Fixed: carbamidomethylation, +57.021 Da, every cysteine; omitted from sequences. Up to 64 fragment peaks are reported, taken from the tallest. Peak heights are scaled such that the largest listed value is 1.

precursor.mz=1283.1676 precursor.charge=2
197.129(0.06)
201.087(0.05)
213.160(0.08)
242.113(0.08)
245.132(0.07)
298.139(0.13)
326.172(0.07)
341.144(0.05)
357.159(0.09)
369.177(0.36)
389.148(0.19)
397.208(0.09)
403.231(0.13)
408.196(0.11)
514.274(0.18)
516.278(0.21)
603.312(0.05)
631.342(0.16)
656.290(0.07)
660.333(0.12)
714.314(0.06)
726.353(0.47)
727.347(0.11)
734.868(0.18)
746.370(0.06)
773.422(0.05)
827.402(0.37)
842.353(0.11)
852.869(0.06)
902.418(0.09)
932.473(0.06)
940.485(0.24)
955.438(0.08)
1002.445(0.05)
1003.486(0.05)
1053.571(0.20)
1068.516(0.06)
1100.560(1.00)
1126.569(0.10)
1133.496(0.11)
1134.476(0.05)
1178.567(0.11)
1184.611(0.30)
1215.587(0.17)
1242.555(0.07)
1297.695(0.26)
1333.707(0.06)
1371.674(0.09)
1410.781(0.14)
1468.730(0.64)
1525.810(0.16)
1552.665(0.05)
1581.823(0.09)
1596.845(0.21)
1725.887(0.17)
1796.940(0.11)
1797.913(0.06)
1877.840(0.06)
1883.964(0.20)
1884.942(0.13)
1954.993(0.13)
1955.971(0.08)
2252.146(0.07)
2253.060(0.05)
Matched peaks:
| m/z | ion |
|---|---|
| 514.274 | y4 |
| 726.353 | y6 |
| 827.402 | y7 |
| 940.485 | y8 |
| 1053.571 | y9 |
| 1184.611 | y10 |
| 1297.695 | y11 |
| 1410.781 | y12 |
| 1525.810 | y13 |
| 1596.845 | y14 |
| 1725.887 | y15 |
| 1796.940 | y16 |
| 1883.964 | y17 |
| 1954.993 | y18 |
| 2252.146 | y21 |
| 1126.569 | y21++ |
| 213.160 | b2 |
| 298.139 | internal-PAE |
| 369.177 | internal-PAEA |
Candidate: VLTPAEASAEADIIMLLTPDTTHR - 99%
Modifications: none; Monoisotopic mass: 2564.3156 Da; Precursor mass error: +2.0 ppm; Bonds covered: 16 of 23; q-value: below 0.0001; Protein: Ketol-acid reductoisomerase (NADP(+)) (ilvC, Q0RDI8); Location: 64-87

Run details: The sample was obtained from Frankia alni ACN14a. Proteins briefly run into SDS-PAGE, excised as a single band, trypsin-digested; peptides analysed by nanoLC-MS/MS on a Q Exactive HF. The sample: strain: ACN14a. Peptides were produced with trypsin as the protease.